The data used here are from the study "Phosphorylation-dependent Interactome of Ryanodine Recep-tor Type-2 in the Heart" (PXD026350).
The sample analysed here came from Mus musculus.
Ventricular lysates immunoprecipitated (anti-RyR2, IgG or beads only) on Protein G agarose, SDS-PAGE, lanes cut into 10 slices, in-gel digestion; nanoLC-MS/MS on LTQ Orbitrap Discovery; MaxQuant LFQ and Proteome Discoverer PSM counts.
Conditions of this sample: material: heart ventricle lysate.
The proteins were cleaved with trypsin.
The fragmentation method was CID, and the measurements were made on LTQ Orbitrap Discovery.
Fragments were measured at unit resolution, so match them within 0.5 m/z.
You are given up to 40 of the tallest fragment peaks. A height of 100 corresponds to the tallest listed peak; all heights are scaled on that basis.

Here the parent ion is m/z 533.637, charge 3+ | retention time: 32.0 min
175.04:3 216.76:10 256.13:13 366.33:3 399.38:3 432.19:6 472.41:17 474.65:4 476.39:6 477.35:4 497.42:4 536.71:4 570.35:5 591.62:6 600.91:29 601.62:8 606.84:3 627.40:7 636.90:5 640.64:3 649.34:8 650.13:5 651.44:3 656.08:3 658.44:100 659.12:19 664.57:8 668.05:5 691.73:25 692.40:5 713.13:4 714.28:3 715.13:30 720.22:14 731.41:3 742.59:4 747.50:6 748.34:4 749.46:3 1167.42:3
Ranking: {"(cam)-LIDKEVISPDTRR": "85%"}
PTMs: carbamidomethylation on the N-terminus
Intensity explained: 60%
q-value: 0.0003
From protein: NADH-cytochrome b5 reductase 3 (Cyb5r3, Q9DCN2)
Protein positions: 47-59
Observed mass: 1597.889 Da
Fragment annotation: 175.04 -> y(1) | 216.76 -> y(3)^2+ | 256.13 -> a(2) | 366.33 -> y(6)^2+ | 399.38 -> b(3) | 432.19 -> y(3) | 472.41 -> y(8)^2+ | 536.71 -> y(9)^2+ | 600.91 -> y(10)^2+ | 627.40 -> y(5)-NH3 | 649.34 -> y(11)-H2O^2+ | 658.44 -> y(11)^2+ | 713.13 -> b(12)^2+ | 715.13 -> y(12)^2+ | 731.41 -> y(6)